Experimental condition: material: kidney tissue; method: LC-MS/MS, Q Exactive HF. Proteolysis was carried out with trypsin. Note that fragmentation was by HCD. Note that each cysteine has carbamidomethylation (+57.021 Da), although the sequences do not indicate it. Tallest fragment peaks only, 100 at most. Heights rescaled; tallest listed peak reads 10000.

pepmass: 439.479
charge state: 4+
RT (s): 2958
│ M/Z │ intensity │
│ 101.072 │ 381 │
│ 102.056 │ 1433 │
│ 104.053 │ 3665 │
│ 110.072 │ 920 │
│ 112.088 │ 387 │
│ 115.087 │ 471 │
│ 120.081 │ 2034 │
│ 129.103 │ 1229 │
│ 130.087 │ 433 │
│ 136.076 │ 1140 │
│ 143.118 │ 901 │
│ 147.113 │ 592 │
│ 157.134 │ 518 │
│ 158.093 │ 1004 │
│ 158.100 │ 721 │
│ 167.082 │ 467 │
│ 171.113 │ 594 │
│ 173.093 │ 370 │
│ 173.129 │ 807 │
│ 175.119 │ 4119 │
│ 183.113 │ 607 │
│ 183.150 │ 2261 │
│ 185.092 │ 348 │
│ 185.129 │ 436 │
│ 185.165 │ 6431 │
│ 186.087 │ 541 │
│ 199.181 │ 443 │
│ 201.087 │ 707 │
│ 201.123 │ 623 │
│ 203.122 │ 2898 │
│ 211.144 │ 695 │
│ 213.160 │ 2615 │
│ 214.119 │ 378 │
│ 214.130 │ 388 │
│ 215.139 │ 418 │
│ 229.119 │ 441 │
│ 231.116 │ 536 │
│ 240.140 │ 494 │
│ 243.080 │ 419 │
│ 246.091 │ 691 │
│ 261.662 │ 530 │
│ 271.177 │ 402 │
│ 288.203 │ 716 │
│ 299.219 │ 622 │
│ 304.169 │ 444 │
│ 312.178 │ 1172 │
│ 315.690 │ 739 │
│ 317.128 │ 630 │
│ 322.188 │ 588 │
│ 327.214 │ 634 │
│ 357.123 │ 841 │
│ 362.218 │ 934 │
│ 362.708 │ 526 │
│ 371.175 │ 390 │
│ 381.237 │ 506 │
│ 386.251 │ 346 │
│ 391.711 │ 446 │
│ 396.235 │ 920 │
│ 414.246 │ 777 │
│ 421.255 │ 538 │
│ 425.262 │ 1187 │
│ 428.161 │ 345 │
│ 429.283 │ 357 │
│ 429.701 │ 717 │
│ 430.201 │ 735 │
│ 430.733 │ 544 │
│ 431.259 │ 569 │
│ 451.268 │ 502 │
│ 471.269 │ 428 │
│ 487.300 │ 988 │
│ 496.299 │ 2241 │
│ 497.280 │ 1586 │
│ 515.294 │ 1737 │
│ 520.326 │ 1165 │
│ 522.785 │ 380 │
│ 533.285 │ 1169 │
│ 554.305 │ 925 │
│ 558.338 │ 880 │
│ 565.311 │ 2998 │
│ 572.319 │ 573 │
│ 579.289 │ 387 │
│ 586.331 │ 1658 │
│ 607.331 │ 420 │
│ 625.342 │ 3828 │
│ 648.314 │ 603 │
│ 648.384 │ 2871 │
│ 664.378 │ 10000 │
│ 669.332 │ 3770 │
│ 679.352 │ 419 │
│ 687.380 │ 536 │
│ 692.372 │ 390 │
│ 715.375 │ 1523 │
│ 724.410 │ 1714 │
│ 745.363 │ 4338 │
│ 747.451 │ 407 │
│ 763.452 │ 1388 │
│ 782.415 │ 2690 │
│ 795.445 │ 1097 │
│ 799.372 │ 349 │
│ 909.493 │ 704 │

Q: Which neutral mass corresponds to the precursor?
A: Take the m/z, subtract 1.00728, multiply what remains by 4, and you get 1753.887 Da.

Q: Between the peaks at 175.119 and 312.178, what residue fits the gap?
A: The two peaks differ by 137.059; this matches histidine (H), residue mass 137.059.

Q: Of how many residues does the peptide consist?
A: It has 16 residues.

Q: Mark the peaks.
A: y1 at 175.119 | y2 at 312.178 | y3 at 425.262 | y4 at 496.299 | y5 at 625.342 | y6 at 724.410 | y6(2+) at 362.708 | y7 at 795.445 | y8 at 909.493 | b2 at 214.130 | b3 at 327.214 | b4 at 414.246 | b5 at 515.294 | b6 at 586.331 | b7 at 715.375 | y1-NH3 at 158.093 | y4-NH3(2+) at 240.140 | y5-H2O at 607.331 | y5-H2O(2+) at 304.169 | b4-H2O at 396.235 | b5-H2O at 497.280 | a3 at 299.219 | a4 at 386.251 | a5 at 487.300 | a6 at 558.338 | a7 at 687.380 | internal-MNA at 317.128 | internal-AIH at 322.188 | immonium E at 102.056 | immonium M at 104.053 | immonium H at 110.072 | immonium R-NH3 at 112.088

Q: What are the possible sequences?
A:
1. RGLSTAEMNAVEAIHR, 0.99

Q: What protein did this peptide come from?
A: Suppressor of tumorigenicity 7 protein (ST7, Q9NRC1), residues 393 to 408.

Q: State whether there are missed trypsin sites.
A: missed=1; after R1.

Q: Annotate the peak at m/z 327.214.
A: The peak at m/z 327.214 is assigned to b3, which represents the first 3 residues (RGL), charge 1+.